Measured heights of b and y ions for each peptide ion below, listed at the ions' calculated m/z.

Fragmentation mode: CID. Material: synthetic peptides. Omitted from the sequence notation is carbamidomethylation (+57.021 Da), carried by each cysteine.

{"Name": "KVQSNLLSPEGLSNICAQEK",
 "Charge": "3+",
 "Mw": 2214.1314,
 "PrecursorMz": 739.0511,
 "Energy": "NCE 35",
 "peakList": [[276.155,10,"y2"],[356.229,4,"b3"],[392.240,4,"b7^2"],[404.214,12,"y3"],[431.708,3,"y7^2"],[435.756,4,"b8^2"],[443.261,3,"b4"],[475.251,38,"y4"],[484.282,8,"b9^2"],[531.766,6,"y9^2"],[548.803,5,"b10^2"],[557.304,3,"b5"],[560.277,10,"y10^2"],[577.314,13,"b11^2"],[624.798,35,"y11^2"],[633.856,47,"b12^2"],[635.282,98,"y5"],[670.388,18,"b6"],[673.324,65,"y12^2"],[677.372,26,"b13^2"],[716.840,47,"y13^2"],[748.366,24,"y6"],[773.383,12,"y14^2"],[783.472,45,"b7"],[790.936,100,"b15^2"],[862.409,62,"y7"],[870.504,90,"b8"],[906.470,31,"b17^2"],[930.462,5,"y17^2"],[949.441,52,"y8"],[967.557,3,"b9"],[970.499,33,"b18^2"],[994.491,6,"y18^2"],[1035.020,37,"b19^2"],[1044.026,6,"y19^2"],[1062.525,5,"y9"],[1096.600,7,"b10"],[1119.546,8,"y10"],[1153.621,6,"b11"],[1248.589,1,"y11"],[1266.705,5,"b12"],[1345.642,4,"y12"],[1353.737,2,"b13"],[1432.674,4,"y13"]]}

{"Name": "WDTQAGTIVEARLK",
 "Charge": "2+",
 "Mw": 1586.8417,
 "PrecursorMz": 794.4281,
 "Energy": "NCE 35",
 "peakList": [[302.114,5,"b2"],[403.161,7,"b3"],[416.298,8,"y3"],[465.293,2,"y8^2"],[487.335,25,"y4"],[493.803,2,"y9^2"],[529.322,5,"y10^2"],[531.220,7,"b4"],[593.351,13,"y11^2"],[602.257,11,"b5"],[616.378,31,"y5"],[643.875,100,"y12^2"],[659.278,3,"b6"],[664.833,8,"b12^2"],[701.388,28,"y13^2"],[715.446,38,"y6"],[721.375,16,"b13^2"],[760.326,7,"b7"],[828.530,21,"y7"],[873.410,8,"b8"],[929.578,13,"y8"],[972.479,3,"b9"],[986.599,48,"y9"],[1057.636,36,"y10"],[1101.521,7,"b10"],[1172.558,3,"b11"],[1185.695,7,"y11"],[1286.743,5,"y12"],[1328.659,7,"b12"],[1441.743,5,"b13"]]}

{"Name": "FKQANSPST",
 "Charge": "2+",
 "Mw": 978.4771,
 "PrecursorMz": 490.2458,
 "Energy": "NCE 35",
 "peakList": [[207.098,5,"y2"],[276.171,43,"b2"],[304.150,43,"y3"],[387.201,5,"b7^2"],[391.182,74,"y4"],[404.229,17,"b3"],[416.712,15,"y8^2"],[430.717,100,"b8^2"],[475.266,75,"b4"],[505.225,14,"y5"],[576.262,18,"y6"],[589.309,77,"b5"],[676.341,45,"b6"],[704.321,58,"y7"],[773.394,5,"b7"],[832.416,6,"y8"],[860.426,26,"b8"]]}

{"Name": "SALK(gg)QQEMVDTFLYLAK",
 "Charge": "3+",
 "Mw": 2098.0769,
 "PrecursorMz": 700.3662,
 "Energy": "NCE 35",
 "peakList": [[218.150,5,"y2"],[247.652,3,"y4^2"],[257.653,4,"b4^2"],[272.160,13,"b3"],[304.194,1,"y5^2"],[321.682,3,"b5^2"],[331.234,31,"y3"],[385.711,4,"b6^2"],[428.252,8,"y7^2"],[450.233,17,"b7^2"],[494.297,50,"y4"],[514.298,34,"b4"],[515.753,34,"b8^2"],[535.300,4,"y9^2"],[565.287,61,"b9^2"],[600.820,22,"y10^2"],[607.381,50,"y5"],[622.801,28,"b10^2"],[642.357,36,"b5"],[665.342,41,"y11^2"],[673.324,55,"b11^2"],[729.371,10,"y12^2"],[746.859,15,"b12^2"],[754.450,47,"y6"],[770.416,27,"b6"],[793.400,29,"y13^2"],[803.401,36,"b13^2"],[855.497,37,"y7"],[884.932,12,"b14^2"],[899.458,23,"b7"],[914.469,48,"y14^2"],[941.474,10,"b15^2"],[970.524,100,"y8"],[976.993,7,"b16^2"],[1006.530,3,"y16^2"],[1030.499,14,"b8"],[1069.593,40,"y9"],[1129.567,5,"b9"],[1200.633,6,"y10"],[1244.594,3,"b10"],[1329.676,1,"y11"]]}

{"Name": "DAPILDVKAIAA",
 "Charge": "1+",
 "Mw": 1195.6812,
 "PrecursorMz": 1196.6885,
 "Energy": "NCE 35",
 "peakList": [[473.308,3,"y5"],[510.292,3,"b5"],[572.377,3,"y6"],[625.319,5,"b6"],[724.388,21,"b7"],[852.483,4,"b8"],[923.520,36,"b9"],[1010.624,3,"y10"],[1036.604,100,"b10"],[1081.662,10,"y11"],[1107.641,45,"b11"]]}

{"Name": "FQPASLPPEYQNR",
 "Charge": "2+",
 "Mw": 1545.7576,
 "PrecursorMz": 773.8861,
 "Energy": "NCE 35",
 "peakList": [[276.134,5,"b2"],[444.224,2,"b4"],[531.256,2,"b5"],[580.284,1,"y4"],[636.323,100,"y11^2"],[644.340,38,"b6"],[806.379,2,"y6"],[903.432,91,"y7"],[1016.516,6,"y8"],[1103.548,5,"y9"],[1271.638,18,"y11"]]}

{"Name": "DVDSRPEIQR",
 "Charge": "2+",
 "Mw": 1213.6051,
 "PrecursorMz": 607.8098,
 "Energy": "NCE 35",
 "peakList": [[416.262,7,"y3"],[417.162,1,"b4"],[443.249,100,"y7^2"],[500.762,2,"y8^2"],[550.296,27,"y9^2"],[573.263,4,"b5"],[642.357,15,"y5"],[799.358,6,"b7"],[912.442,2,"b8"],[1040.501,4,"b9"]]}